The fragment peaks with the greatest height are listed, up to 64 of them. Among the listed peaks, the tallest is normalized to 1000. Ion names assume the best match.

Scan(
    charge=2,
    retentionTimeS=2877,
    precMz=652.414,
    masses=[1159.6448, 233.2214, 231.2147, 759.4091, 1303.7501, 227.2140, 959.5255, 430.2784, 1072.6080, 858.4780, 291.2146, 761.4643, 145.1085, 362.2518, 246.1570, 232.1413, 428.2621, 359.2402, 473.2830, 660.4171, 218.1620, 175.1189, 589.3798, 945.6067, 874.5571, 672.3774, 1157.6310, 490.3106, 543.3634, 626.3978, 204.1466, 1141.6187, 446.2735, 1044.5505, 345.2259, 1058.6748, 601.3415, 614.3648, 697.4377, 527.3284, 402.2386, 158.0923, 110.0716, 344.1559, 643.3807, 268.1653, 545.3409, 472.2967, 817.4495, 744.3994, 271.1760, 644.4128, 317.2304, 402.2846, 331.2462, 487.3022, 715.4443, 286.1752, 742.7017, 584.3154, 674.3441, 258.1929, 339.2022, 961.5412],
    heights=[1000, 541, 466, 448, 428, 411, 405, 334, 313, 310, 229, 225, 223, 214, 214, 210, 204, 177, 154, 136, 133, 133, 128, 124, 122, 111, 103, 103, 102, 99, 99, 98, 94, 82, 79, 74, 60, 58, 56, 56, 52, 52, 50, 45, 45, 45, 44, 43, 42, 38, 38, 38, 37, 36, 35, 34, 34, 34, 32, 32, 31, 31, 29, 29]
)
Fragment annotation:
145.1085 → whole tag
218.1620 → a1
246.1570 → b1
268.1653 → ALT-H2O internal
286.1752 → ALT internal
291.2146 → y1
331.2462 → a2
345.2259 → y2-NH3
359.2402 → b2
362.2518 → y2
402.2846 → a3
430.2784 → b3
472.2967 → y3-H2O
473.2830 → y3-NH3
490.3106 → y3
543.3634 → b4
589.3798 → y4
626.3978 → b5-H2O
644.4128 → b5
660.4171 → y5
697.4377 → b6-H2O
715.4443 → b6
761.4643 → y6
1058.6748 → y9
Candidate peptides: {"(itraq4)-TIALTAVQAK(itraq4)": "almost certain"}
Modified residues: an iTRAQ 4-plex tag on the N-terminus and an iTRAQ 4-plex tag on K10
Molecular formula: C53[13C]6H106N14[15N]2O16
Intensity explained: 31%
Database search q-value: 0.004
Source protein: Phosphate acetyltransferase (pta, A0A378VZW4)
Position in protein: 690-699
Residues the ladder does not order: none

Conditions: The sample under study is from Neisseria gonorrhoeae. Recorded for this sample: material: cells; medium: GC agar; time: 20 h growth; extract: whole-cell lysate, tryptic peptides; itraq channels: reference strain ATCC 49226 (114) and three cephalosporin-resistant clinical isolates (115, 116, 117). Enzyme used for proteolysis: trypsin. The mass spectrometer used for acquisition was Q Exactive.